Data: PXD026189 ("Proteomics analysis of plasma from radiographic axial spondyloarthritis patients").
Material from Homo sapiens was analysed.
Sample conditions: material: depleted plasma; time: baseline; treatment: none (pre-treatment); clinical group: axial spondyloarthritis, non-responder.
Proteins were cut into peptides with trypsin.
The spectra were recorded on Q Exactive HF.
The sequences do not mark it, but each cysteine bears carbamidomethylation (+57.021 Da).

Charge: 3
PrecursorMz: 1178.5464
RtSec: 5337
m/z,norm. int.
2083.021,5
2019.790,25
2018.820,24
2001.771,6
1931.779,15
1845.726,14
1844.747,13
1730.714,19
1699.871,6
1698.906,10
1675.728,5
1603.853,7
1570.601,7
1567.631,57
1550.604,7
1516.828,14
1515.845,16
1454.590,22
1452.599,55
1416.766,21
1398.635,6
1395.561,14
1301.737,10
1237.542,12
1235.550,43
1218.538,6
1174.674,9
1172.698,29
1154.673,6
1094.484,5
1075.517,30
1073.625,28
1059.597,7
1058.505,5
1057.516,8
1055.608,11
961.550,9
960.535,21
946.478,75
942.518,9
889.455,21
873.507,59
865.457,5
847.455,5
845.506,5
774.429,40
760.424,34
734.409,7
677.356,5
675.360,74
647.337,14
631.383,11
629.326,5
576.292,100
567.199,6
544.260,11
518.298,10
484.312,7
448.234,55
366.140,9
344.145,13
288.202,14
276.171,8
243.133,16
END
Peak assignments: y4 576.292; y8 946.478; y5 675.360; b7 873.507; y13 1567.631; y3 448.234; y12 1452.599; y10 1235.550; y6 774.429; b6 760.424; y9 1075.517; b10 1172.698; b9 1073.625; y17 2018.820; y7 889.455; b12 1416.766; b8 960.535; y14 1730.714; b13 1515.845; b2 243.133; y16 1931.779; y2 288.202; b5 647.337; internal-VED 344.145; y15 1844.747; b9-H2O 1055.608; b11 1301.737; b4 518.298; b8-H2O 942.518; internal-FK 276.171; y9-H2O 1057.516; internal-KELI 484.312; y13-NH3 1550.604; b10-H2O 1154.673; y17-NH3 2001.771; y10-NH3 1218.538; b5-H2O 629.326; y9-NH3 1058.505
Suggested sequence: IEFKELISLVEDVSSNYDGCCEGDVVQCIR, 0.99
Modifications: only the fixed ones
Monoisotopic mass: 3532.6160 Da
Intensity explained: 80%
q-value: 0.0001
Protein: Afamin (AFM, P43652)
Stretches of unproven order: I1-E2, F3-K4, G19-C20, I29-R30